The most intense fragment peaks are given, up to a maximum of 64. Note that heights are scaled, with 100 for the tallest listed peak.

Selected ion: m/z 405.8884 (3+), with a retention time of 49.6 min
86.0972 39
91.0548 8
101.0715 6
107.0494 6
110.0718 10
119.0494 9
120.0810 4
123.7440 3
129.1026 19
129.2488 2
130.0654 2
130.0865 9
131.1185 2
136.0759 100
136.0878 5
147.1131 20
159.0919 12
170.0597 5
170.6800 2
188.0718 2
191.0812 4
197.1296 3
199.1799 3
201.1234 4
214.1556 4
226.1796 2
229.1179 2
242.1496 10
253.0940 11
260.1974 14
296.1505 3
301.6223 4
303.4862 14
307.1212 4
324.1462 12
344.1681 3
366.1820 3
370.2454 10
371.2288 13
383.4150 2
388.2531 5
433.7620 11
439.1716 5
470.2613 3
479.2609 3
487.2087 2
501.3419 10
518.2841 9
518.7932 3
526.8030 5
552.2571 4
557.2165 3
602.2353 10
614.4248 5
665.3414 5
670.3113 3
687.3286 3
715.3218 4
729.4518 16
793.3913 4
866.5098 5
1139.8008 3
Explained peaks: 86.0972 is immonium L/I, 101.0715 is immonium Q, 110.0718 is immonium H, 129.1026 is y1-18, 130.0865 is y1-17, 136.0759 is immonium Y, 147.1131 is y1, 159.0919 is immonium W, 201.1234 is internal DL-28, 214.1556 is internal LQ-28, 229.1179 is internal DL, 242.1496 is internal LQ, 253.0940 is internal HD, 260.1974 is y2, 296.1505 is internal WH-28, 301.6223 is b4(2+), 324.1462 is internal WH, 370.2454 is y3-18, 371.2288 is y3-17, 388.2531 is y3, 433.7620 is y7(2+), 439.1716 is internal WHD, 470.2613 is internal DLLQ, 479.2609 is internal HDLL, 487.2087 is b3, 501.3419 is y4, 518.2841 is y8-17(2+), 526.8030 is y8(2+), 552.2571 is internal WHDL, 602.2353 is b4, 614.4248 is y5, 687.3286 is a5, 715.3218 is b5, 729.4518 is y6, 866.5098 is y7
Potential peptides:
- YWHDLLQLK - firm
Matched intensity: 79% | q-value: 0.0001 | Neutral mass: 1214.643 Da | Order not shown by the fragments: none

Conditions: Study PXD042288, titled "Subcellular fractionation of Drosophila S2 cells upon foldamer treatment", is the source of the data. Source species: Drosophila melanogaster. Recorded for this sample: material: cultured cells; medium: Schneider's Drosophila medium; time: 48 h. The protease here was trypsin. The instrument in this experiment was Q Exactive HF; ions were fragmented by HCD.